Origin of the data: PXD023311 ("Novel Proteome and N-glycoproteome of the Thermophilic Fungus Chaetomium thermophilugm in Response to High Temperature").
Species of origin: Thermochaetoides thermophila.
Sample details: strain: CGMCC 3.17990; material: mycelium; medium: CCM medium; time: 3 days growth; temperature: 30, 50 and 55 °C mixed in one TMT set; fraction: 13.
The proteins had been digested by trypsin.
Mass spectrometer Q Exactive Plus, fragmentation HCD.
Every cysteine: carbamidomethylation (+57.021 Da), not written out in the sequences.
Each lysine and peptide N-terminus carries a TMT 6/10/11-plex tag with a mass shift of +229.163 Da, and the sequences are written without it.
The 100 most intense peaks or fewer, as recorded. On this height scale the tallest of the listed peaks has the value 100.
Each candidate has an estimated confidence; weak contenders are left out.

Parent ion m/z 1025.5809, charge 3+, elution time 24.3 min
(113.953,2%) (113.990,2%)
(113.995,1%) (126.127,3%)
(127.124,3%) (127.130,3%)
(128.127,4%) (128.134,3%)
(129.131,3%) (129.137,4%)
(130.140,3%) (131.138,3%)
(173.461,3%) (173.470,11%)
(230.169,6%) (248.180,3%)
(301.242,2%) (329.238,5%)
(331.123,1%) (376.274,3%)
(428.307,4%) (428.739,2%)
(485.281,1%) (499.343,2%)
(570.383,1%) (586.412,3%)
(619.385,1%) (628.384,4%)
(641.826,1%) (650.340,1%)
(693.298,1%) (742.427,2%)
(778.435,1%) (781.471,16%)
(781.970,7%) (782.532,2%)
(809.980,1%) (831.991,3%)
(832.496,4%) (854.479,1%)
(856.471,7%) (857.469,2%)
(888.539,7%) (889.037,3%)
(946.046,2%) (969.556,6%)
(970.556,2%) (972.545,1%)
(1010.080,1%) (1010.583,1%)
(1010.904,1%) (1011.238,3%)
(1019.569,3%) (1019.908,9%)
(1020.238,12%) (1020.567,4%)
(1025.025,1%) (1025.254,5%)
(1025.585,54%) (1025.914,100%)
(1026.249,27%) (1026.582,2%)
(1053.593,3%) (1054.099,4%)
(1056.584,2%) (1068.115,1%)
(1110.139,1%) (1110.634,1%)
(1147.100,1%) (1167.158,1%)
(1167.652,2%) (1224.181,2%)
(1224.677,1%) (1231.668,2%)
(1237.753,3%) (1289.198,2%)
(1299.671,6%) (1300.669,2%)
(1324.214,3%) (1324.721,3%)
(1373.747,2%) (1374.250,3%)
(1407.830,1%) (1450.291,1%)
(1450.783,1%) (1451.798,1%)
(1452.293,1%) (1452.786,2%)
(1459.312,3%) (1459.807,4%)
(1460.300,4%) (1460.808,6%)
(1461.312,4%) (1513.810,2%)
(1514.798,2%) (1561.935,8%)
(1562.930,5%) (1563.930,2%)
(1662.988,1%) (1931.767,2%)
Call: VVAENNLSQDLTPGGIAGGGGRPVPIK (99%)
Formula: C129[13C]8H230N36[15N]2O41
Theoretical neutral mass: 3073.7290 Da
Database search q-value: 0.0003
Protein: Protein phosphatase PP2A regulatory subunit B (CTHT_0010180, G0S0I9)
Stretches of unproven order: P13-I16, A17-R22, P23-V24, P25-I26
Fragment ions: 376.27: y1 | 586.41: y3 | 782.53: y5 | 1237.75: y11 | 619.39: y11²⁺ | 1561.94: y15 | 781.47: y15²⁺ | 1662.99: y16 | 831.99: y16²⁺ | 888.54: y17²⁺ | 946.05: y18²⁺ | 1010.08: y19²⁺ | 1053.59: y20²⁺ | 1110.14: y21²⁺ | 1167.16: y22²⁺ | 1224.18: y23²⁺ | 1324.21: y25²⁺ | 1373.75: y26²⁺ | 329.24: b1 | 428.31: b2 | 499.34: b3 | 628.38: b4 | 742.43: b5 | 856.47: b6 | 969.56: b7 | 1056.58: b8 | 1299.67: b10 | 1513.81: b12 | 1147.10: b22²⁺ | 301.24: a1 | 1019.57: parent-H2O³⁺ | 1019.91: parent-NH3³⁺ | 1025.59: parent³⁺ | 331.12: int. SQD | 230.17: tag ion | 126.13: tag reporter | 127.12: tag reporter | 127.13: tag reporter | 128.13: tag reporter | 128.13: tag reporter | 129.13: tag reporter | 129.14: tag reporter | 130.14: tag reporter | 131.14: tag reporter | 781.97: y15²⁺ M+1 | 832.50: y16²⁺ M+1 | 857.47: b6 M+1 | 889.04: y17²⁺ M+1 | 970.56: b7 M+1 | 1010.58: y19²⁺ M+1 | 1020.24: parent-NH3³⁺ M+1 | 1020.57: parent-NH3³⁺ M+2 | 1025.91: parent³⁺ M+1 | 1026.25: parent³⁺ M+2 | 1026.58: parent³⁺ M+3 | 1054.10: y20²⁺ M+1 | 1110.63: y21²⁺ M+1 | 1167.65: y22²⁺ M+1 | 1224.68: y23²⁺ M+1 | 1300.67: b10 M+1 | 1324.72: y25²⁺ M+1 | 1374.25: y26²⁺ M+1 | 1562.93: y15 M+1 | 1563.93: y15 M+2